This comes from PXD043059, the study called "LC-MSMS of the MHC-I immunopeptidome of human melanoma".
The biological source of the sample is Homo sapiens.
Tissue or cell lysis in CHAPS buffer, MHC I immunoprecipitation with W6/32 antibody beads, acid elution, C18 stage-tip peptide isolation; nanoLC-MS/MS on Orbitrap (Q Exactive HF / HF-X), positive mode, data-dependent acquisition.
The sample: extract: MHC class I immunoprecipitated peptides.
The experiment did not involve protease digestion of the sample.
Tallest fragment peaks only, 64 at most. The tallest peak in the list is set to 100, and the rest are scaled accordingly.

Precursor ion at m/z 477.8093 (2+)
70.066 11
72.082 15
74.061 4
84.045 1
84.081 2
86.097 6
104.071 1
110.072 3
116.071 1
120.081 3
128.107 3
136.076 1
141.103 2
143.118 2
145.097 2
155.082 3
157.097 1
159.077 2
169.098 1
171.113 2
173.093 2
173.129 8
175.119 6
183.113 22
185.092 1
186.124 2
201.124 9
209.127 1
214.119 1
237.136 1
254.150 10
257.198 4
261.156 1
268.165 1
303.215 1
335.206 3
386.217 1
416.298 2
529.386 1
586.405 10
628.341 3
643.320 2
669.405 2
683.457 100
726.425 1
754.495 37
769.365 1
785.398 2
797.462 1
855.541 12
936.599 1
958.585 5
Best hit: VTAPGLIKR (confident)
Modified residues: none
Theoretical neutral mass: 953.6022 Da
Intensity explained: 84%
Bonds covered: 8 of 8
Protein match: Neurochondrin (NCDN, Q9UBB6)
Protein positions: 530-538
Organism: Homo sapiens
Order not shown by the fragments: none
Ion assignments: 70.066 Imm-P | 72.082 Imm-V | 74.061 Imm-T | 84.081 Imm-K-NH3 | 86.097 Imm-L/I | 141.103 AP-CO internal | 143.118 GL-CO internal | 145.097 TA-CO internal | 155.082 PG internal | 169.098 AP internal | 171.113 GL internal | 173.093 TA internal | 173.129 a2 | 175.119 y1 | 183.113 b2-H2O | 201.124 b2 | 254.150 b3-H2O | 268.165 PGL internal | 303.215 y2 | 416.298 y3 | 529.386 y4 | 586.405 y5 | 683.457 y6 | 754.495 y7 | 855.541 y8